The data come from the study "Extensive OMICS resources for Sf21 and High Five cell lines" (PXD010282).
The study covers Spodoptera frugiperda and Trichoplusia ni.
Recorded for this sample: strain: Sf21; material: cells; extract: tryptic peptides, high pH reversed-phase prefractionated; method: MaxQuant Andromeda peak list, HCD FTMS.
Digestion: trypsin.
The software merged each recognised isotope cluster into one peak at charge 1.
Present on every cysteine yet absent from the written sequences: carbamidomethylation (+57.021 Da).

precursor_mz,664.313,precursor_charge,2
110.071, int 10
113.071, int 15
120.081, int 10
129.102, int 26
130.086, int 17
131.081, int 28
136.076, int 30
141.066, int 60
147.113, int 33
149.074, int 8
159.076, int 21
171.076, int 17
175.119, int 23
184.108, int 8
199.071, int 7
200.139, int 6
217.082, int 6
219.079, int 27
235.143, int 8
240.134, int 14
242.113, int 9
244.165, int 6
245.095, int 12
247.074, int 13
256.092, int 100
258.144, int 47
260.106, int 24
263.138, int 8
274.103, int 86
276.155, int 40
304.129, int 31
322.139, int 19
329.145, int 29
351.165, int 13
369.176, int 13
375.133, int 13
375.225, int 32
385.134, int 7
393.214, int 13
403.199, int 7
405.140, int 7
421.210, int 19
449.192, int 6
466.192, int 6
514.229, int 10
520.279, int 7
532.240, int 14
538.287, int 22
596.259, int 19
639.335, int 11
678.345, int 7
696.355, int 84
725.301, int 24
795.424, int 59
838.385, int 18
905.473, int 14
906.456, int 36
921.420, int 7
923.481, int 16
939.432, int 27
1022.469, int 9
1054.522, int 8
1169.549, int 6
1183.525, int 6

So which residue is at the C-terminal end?
Lysine, symbol K.

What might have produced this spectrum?
GTDMQVGTYVEK
Probability: 99%

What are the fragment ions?
y1-H2O at 129.102 | y1-NH3 at 130.086 | a2 at 131.081 | imm. Y at 136.076 | b2-H2O at 141.066 | y1 at 147.113 | b2 at 159.076 | internal TD-H2O at 199.071 | internal TD at 217.082 | internal DM-CO at 219.079 | internal YV-CO at 235.143 | internal DM at 247.074 | b3-H2O at 256.092 | y2-H2O at 258.144 | internal MQ at 260.106 | internal YV at 263.138 | b3 at 274.103 | y2 at 276.155 | internal GTY-H2O at 304.129 | internal GTY at 322.139 | internal DMQ at 375.133 | y3 at 375.225 | b4 at 405.140 | internal VGTY at 421.210 | y4-H2O at 520.279 | y4 at 538.287 | y5 at 639.335 | y6-H2O at 678.345 | y6 at 696.355 | y7 at 795.424 | y8-H2O at 905.473 | y8-NH3 at 906.456 | y8 at 923.481 | y9 at 1054.522 | y10 at 1169.549

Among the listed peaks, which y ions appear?
y1, y2, y3, y4, y5, y6, y7, y8, y9 and y10.

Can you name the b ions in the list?
b2, b3 and b4.

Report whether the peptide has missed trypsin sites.
Zero missed sites.

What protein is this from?
NADH-ubiquinone oxidoreductase 75 kDa subunit, mitochondrial (LOC118271651, A0A9R0D7M0, Spodoptera frugiperda), residues 209 to 220; number of other genes with the same peptide: 3.